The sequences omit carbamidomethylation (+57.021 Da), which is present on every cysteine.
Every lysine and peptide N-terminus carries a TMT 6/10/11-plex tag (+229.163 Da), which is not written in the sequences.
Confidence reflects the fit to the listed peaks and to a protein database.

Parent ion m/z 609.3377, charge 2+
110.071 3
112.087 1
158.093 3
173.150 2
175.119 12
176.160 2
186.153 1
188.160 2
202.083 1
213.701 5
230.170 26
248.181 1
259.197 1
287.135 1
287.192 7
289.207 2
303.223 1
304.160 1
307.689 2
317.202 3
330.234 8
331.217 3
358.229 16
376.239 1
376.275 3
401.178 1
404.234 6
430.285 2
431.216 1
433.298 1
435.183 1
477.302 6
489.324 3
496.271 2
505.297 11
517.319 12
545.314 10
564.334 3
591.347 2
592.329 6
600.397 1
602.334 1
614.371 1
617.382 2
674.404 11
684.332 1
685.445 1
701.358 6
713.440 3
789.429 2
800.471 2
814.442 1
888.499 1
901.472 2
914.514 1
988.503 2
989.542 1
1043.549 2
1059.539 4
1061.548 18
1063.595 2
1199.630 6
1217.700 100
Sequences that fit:
  SSLPVSNER | 99%
Precursor mass error: -0.5 ppm; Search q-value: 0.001; Taxon: Homo sapiens; Precursor neutral mass: 1216.661 Da; Stretches of unproven order: none
Annotation:
mz,ion
175.119,y1
304.160,y2
701.358,y6
814.442,y7
901.472,y8
317.202,b1
404.234,b2
517.319,b3
614.371,b4
713.440,b5
800.471,b6
914.514,b7
1043.549,b8
158.093,y1-NH3
287.135,y2-NH3
401.178,y3-NH3
684.332,y6-NH3
289.207,a1
376.239,a2
489.324,a3
685.445,a5
112.087,imm R-NH3
230.170,cleaved tag

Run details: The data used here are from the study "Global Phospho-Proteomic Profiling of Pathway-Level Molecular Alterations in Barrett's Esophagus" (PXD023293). Sample: Homo sapiens. Sample conditions: material: esophageal biopsy; multiplexed: Barrett's esophagus, paired adjacent normal and non-Barrett's control biopsies. For digestion, trypsin was used. Acquisition instrument: Q Exactive HF-X. Fragments with a clear isotope pattern were recalculated as singly charged ions.